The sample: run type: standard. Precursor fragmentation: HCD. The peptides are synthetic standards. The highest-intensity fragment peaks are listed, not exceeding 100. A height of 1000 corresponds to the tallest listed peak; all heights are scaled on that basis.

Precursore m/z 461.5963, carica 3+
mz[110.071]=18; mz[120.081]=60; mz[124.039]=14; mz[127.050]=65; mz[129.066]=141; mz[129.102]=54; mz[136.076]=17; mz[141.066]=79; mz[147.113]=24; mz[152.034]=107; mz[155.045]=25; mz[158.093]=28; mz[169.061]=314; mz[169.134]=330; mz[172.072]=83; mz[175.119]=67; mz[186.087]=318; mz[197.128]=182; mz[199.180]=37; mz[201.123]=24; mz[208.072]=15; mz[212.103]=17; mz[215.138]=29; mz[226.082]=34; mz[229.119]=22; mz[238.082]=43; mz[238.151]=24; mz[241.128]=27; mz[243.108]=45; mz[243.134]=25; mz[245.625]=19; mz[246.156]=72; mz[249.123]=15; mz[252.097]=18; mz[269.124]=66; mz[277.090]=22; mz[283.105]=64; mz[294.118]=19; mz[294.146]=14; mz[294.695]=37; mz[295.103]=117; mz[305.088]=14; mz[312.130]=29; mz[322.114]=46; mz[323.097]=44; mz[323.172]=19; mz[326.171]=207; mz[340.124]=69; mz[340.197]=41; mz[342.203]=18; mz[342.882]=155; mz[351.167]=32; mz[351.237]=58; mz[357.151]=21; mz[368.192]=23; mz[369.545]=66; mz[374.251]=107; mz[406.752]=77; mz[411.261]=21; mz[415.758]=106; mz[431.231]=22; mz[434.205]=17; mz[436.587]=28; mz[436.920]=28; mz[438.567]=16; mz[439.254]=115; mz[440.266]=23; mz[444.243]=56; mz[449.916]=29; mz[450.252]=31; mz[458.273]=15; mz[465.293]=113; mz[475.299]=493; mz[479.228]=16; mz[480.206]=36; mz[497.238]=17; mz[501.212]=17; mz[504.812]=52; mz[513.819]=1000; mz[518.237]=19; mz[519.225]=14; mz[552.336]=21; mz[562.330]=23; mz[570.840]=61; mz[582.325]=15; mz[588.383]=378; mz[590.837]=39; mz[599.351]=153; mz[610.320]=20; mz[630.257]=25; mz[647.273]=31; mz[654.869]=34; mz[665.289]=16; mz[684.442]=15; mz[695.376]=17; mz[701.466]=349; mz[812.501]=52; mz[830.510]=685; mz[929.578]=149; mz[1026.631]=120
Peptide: GQGNPVELITKAR
Probability correct: 99%
Not ruled out: n/a
Calculated monoisotopic mass: 1381.7678 Da
Precursor mass error: -0.5 ppm
Matched intensity: 76%
Backbone bonds with an ion: 11 of 12
Peak assignments: 158.093 a2+; 169.061 b2-NH3+; 169.134 internal PV-CO; 172.072 internal GN; 175.119 y1+; 186.087 b2+; 197.128 internal PV; 201.123 internal VE-CO; 212.103 internal NP; 215.138 internal IT; 226.082 b3-NH3+; 229.119 internal VE; 238.151 y4++; 243.108 b3+; 243.134 internal EL; 246.156 y2+; 269.124 internal GNP; 294.695 y5++; 326.171 internal PVE; 340.124 b4-NH3+; 342.203 internal VEL; 351.237 y6++; 357.151 b4+; 368.192 internal GNPV; 374.251 y3+; 406.752 y7-H2O++; 415.758 y7++; 439.254 internal PVEL; 458.273 y4-NH3+; 465.293 y8++; 475.299 y4+; 504.812 y9-H2O++; 513.819 y9++; 552.336 internal PVELI; 562.330 y10-NH3++; 570.840 y10++; 588.383 y5+; 590.837 y11-NH3++; 599.351 y11++; 654.869 y12-NH3++; 665.289 b7-NH3+; 684.442 y6-NH3+; 701.466 y6+; 812.501 y7-H2O+; 830.510 y7+; 929.578 y8+; 1026.631 y9+